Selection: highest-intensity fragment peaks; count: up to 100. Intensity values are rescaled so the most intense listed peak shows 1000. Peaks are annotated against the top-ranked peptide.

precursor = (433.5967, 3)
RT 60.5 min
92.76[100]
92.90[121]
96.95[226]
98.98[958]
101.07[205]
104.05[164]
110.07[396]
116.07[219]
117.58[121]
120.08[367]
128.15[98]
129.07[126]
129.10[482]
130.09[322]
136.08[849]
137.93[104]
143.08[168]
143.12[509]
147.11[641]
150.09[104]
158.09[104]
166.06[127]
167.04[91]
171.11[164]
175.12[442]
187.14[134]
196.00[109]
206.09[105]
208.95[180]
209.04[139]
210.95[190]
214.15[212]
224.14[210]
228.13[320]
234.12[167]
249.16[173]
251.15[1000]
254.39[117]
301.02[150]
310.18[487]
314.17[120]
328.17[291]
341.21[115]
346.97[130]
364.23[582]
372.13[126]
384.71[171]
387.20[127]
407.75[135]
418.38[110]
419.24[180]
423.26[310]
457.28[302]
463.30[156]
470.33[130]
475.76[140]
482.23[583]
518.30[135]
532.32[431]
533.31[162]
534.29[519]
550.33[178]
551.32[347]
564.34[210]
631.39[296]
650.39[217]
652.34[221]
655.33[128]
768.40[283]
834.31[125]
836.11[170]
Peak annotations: y1 147.11, y2 310.18, y3 423.26, y4 551.32, b2 251.15, b3 364.23, b4 463.30, b5 550.33, y1-H2O 129.10, y1-NH3 130.09, y4-H2O 533.31, y4-NH3 534.29, b5-H2O 532.32, b6-H2O 631.39, int. VQL 341.21, immonium Q 101.07, immonium H 110.07, immonium Y 136.08
Best hit: LHLVSVVQLYK (very high)
Modifications: none
Calculated monoisotopic mass: 1297.7758 Da
Precursor error: -5.8 ppm
Protein: RND efflux system, outer membrane factor lipoprotein (ttgC, A0A0K2G6B8)
Residues: 449-459

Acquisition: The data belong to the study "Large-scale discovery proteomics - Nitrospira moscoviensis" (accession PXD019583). Source organism: Nitrospira moscoviensis. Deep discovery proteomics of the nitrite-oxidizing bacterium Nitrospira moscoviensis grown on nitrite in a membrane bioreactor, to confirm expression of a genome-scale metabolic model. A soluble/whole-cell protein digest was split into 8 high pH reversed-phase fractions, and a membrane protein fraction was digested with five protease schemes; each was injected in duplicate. Sample details: run type: fraction series; strain: M-1; genome: NZ_CP011801.1; material: cells; medium: NOB mineral salts medium with nitrite; setting: membrane bioreactor, steady state; extract: soluble protein fraction, high pH reversed-phase fractionated; fraction: high pH fraction 7. Proteolysis: trypsin. The spectra were recorded on Q Exactive.